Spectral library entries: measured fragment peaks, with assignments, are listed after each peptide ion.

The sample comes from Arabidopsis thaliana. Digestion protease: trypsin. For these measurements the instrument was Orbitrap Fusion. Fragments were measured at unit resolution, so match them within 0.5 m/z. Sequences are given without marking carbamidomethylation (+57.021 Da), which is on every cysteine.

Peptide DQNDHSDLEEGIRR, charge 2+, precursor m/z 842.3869
[606.47,999] <y10²⁺>
[833.73,598] <parent-H2O²⁺>
[785.09,457] <y13²⁺>
[733.88,351]
[812.36,302] <b7>
[776.57,260]
[834.38,204]
[744.53,201]
[793.81,197]
[688.92,178]
[872.61,176] <y7>
[738.14,159]
[717.83,139]
[764.64,137]
[594.65,137]
[526.54,136]
[703.94,134]
[653.81,128]
[711.57,126]
[175.02,124] <y1>
[716.53,120]
[668.08,115]
[736.70,111]
[743.58,111]
[698.31,108]
[1053.78,107]
[598.03,105]
[501.47,105] <y4>
[825.41,103]
[762.61,102]
[574.74,101]
[781.12,96]
[721.20,92] <y12²⁺>
[673.70,89]
[697.15,88] <b6>
[1066.33,88]
[742.32,87] <y6-NH3>
[935.76,87]
[775.72,84]
[816.21,84]
[873.61,82] <y7 iso1>
[891.03,80]
[725.26,79]
[676.89,75]
[746.27,75]
[643.37,74]
[610.30,68] <b5>
[709.34,67]
[767.89,67]
[630.34,66] <y5>
[795.23,65] <b7-NH3>
[556.93,62]
[712.52,61]
[675.35,61]
[779.18,60]
[772.34,60]
[813.39,59] <b7 iso1>
[582.25,58] <a5>
[783.98,57]
[621.23,53]
[778.41,53]
[660.72,53]
[715.38,52]
[802.69,52]
[546.44,52]
[658.97,51]
[819.87,50]
[655.16,48]
[1183.47,47] <b10>
[803.99,47]
[785.91,46]
[854.62,46] <y7-H2O>
[824.74,45]
[774.35,45]
[758.94,44]
[554.12,43]
[759.90,43]
[731.02,40]
[527.34,39]
[1054.53,37]
[1527.76,37]
[879.11,36]
[947.76,36]
[694.41,34]
[690.84,34]
[710.40,33]
[644.23,33]
[741.68,33]
[836.85,32]
[897.65,32]
[831.61,32]
[598.83,30]
[484.50,29] <y4-NH3>
[679.39,29] <b6-H2O>
[852.92,29]
[633.61,29]
[925.43,28] <b8>
[856.85,28]
[771.32,28]
[628.22,28]
Assignment confidence: 0.99

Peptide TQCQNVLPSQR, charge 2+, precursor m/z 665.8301
[638.28,999]
[487.26,926] <y4>
[1101.66,754] <y9>
[1103.59,656]
[1102.54,640] <y9 iso1>
[600.37,381] <y5>
[1104.53,368]
[941.62,359] <y8>
[813.53,320] <y7>
[601.33,306]
[488.14,297] <y4 iso1>
[657.03,246] <parent-H2O²⁺>
[574.32,206]
[195.03,193]
[230.21,183] <b2>
[814.50,175] <y7 iso1>
[199.10,173]
[1105.54,165]
[502.17,161]
[714.19,157]
[990.46,151]
[175.09,151] <y1>
[787.42,148]
[317.43,146]
[519.27,144]
[989.62,137]
[485.19,136]
[625.10,135]
[586.96,132]
[699.38,121] <y6>
[446.76,119]
[390.12,117] <b3 or y3>
[608.85,114]
[390.96,109]
[403.13,108]
[632.36,108] <b5>
[630.48,107]
[942.77,106] <y8 iso1>
[597.25,106]
[470.27,102] <y4-NH3>
[481.03,101]
[508.38,99]
[924.62,98]
[590.51,97]
[1085.45,97]
[1086.58,96]
[289.13,93]
[476.33,90]
[610.28,88]
[594.39,87]
[535.47,86]
[350.07,85]
[491.05,84]
[640.35,84]
[178.11,83]
[653.34,83]
[1087.54,83]
[727.47,82]
[617.45,82]
[303.33,79] <y2>
[697.34,77]
[809.07,77]
[681.34,75]
[646.63,75]
[700.57,75]
[620.12,72]
[659.17,72]
[741.41,71]
[717.45,70]
[599.73,69]
[542.54,69]
[970.75,68]
[211.69,68]
[299.42,67]
[343.44,67]
[235.07,67]
[606.38,65]
[551.45,65] <y9²⁺>
[296.32,65]
[457.46,65]
[695.35,64]
[757.22,64]
[940.72,63]
[516.98,63]
[598.50,63]
[731.46,63] <b6>
[696.21,63]
[841.10,62]
[518.61,62]
[891.41,62]
[559.61,62]
[902.56,62]
[503.05,61]
[272.97,60]
[426.20,59]
[636.47,58]
[228.15,58]
[801.58,57]
[527.47,57]
[486.53,56]
Assignment confidence: 0.99

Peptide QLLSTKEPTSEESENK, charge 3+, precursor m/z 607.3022
[1020.47,999] <y9>
[1021.42,459] <y9 iso1>
[822.40,347] <y7>
[510.88,302] <y9²⁺>
[129.13,276] <y1-H2O>
[197.04,257]
[214.23,247] <a2>
[523.45,240]
[823.39,229] <y7 iso1>
[790.05,228] <y14²⁺>
[601.41,215] <parent-H2O³⁺>
[382.97,209]
[735.44,186] <y6>
[477.26,175] <y4>
[782.74,172]
[576.42,163]
[923.49,157] <y8>
[543.26,156] <b5 or b10²⁺>
[599.42,154]
[355.28,154] <b3>
[504.74,153]
[446.28,148]
[541.54,148]
[559.54,141]
[1149.56,139] <y10>
[1150.51,139]
[534.74,138]
[503.05,135]
[734.61,131]
[585.74,131]
[261.21,129] <y2>
[783.58,127]
[224.09,125]
[1003.41,117]
[733.62,115] <y13²⁺>
[428.31,115]
[521.11,114]
[764.45,113]
[1022.67,113]
[933.46,110]
[765.58,110]
[784.50,109]
[244.16,108] <y2-NH3>
[242.17,107] <b2>
[736.66,103]
[544.22,101]
[346.22,98]
[595.33,97]
[689.66,97]
[310.03,96]
[390.13,96] <y3>
[489.32,93]
[1131.57,93]
[508.51,93]
[221.14,90]
[526.57,90]
[425.15,89]
[507.31,89]
[147.11,87] <y1>
[901.60,87]
[597.31,86]
[434.89,86]
[743.58,86]
[613.55,85]
[768.38,85]
[514.59,83]
[640.40,83]
[230.14,82]
[724.74,82]
[802.48,81]
[679.46,81]
[545.44,81]
[187.35,80]
[196.16,80]
[1004.50,80]
[201.31,80]
[939.49,79]
[447.19,77]
[738.42,76]
[698.67,76]
[424.17,75]
[639.36,73] <y11²⁺>
[846.36,72] <y15²⁺>
[243.13,72]
[525.33,71] <b5-H2O>
[777.44,70]
[766.51,70]
[936.38,70]
[950.19,69]
[829.73,68]
[392.24,68]
[924.45,68] <y8 iso1>
[223.06,68]
[459.42,67]
[524.28,67]
[785.32,67]
[955.61,67]
[463.36,67]
[410.13,67]
[980.41,66]
Assignment confidence: 0.99